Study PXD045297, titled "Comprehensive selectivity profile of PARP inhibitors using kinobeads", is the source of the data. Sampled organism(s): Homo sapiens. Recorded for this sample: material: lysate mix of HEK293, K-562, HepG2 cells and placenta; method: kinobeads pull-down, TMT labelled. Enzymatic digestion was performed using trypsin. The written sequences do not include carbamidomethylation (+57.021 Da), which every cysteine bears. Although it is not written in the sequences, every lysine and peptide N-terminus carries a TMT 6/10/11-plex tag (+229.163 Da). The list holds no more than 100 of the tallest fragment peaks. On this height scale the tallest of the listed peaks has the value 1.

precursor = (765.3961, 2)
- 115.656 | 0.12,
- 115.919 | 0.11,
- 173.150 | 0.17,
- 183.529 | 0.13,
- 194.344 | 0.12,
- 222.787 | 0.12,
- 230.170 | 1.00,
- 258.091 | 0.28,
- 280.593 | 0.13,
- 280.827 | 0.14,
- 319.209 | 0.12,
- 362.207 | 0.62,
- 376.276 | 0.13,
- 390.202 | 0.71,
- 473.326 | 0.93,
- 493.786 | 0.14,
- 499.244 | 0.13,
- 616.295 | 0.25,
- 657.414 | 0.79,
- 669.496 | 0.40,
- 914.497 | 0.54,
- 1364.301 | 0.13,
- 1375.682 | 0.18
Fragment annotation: y1 (376.276), y2 (473.326), y4 (657.414), y6 (914.497), b1 (390.202), b3 (616.295), a1 (362.207), int. PC (258.091), tag ion (230.170)
Leading candidate: CPEPCPSPK, good, 85%
Modifications: only the fixed ones
Elemental formula: C60[13C]8H110N14[15N]2O19S2
Calculated monoisotopic mass: 1528.7784 Da
Precursor error: -0.5 ppm
Share of listed intensity explained: 71%
Cleavages seen: 5 of 8
Precursor neutral mass: 1528.778 Da